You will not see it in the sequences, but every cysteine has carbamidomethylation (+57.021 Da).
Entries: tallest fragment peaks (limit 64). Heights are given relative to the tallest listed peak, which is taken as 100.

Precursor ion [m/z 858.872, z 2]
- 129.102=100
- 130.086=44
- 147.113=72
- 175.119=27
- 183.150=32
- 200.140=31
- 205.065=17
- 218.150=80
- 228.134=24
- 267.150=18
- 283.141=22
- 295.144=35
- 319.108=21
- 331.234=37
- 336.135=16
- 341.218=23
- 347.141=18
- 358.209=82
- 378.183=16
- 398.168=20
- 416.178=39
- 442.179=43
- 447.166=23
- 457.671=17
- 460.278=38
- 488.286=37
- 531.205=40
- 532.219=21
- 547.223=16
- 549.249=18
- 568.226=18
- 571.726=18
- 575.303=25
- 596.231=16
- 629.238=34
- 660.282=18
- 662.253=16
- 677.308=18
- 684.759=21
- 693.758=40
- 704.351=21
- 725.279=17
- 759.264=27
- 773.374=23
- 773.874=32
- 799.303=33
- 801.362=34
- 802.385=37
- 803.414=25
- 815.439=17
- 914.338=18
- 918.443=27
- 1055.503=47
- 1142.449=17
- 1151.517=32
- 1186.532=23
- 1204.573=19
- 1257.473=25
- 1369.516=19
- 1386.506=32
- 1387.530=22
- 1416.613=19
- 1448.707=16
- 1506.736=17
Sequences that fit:
1) N(+0.98)GKDDMHDVEDELAK: very high
Mods: deamidation on N1 | Elemental formula: C69H109N19O30S | Matched intensity: 55% | Protein match: Gamma-adducin (ADD3, Q9UEY8) | Species: Homo sapiens | Observed mass: 1715.729 Da | Order taken from the database: G2-K3
Peak labels: 147.113 = y1+, 218.150 = y2+, 331.234 = y3+, 460.278 = y4+, 575.303 = y5+, 704.351 = y6+, 803.414 = y7+, 918.443 = y8+, 1055.503 = y9+, 1186.532 = y10+, 1416.613 = y12+, 801.362 = y14++, 416.178 = b4+, 531.205 = b5+, 662.253 = b6+, 799.303 = b7+, 914.338 = b8+, 457.671 = b8++, 1142.449 = b10+, 571.726 = b10++, 1257.473 = b11+, 629.238 = b11++, 1386.506 = b12+, 693.758 = b12++, 129.102 = y1-H2O+, 130.086 = y1-NH3+, 200.140 = y2-H2O+, 283.141 = b3-H2O+, 398.168 = b4-H2O+, 684.759 = b12-H2O++

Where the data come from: The sample was sourced from Homo sapiens. Experimental condition: clinical group: histologically normal; time: adult; material: monocytes; extract: basic reversed-phase peptide fractionation; method: basic reversed-phase fractionation, LTQ Orbitrap Elite; fraction: 04. Fragmented using HCD.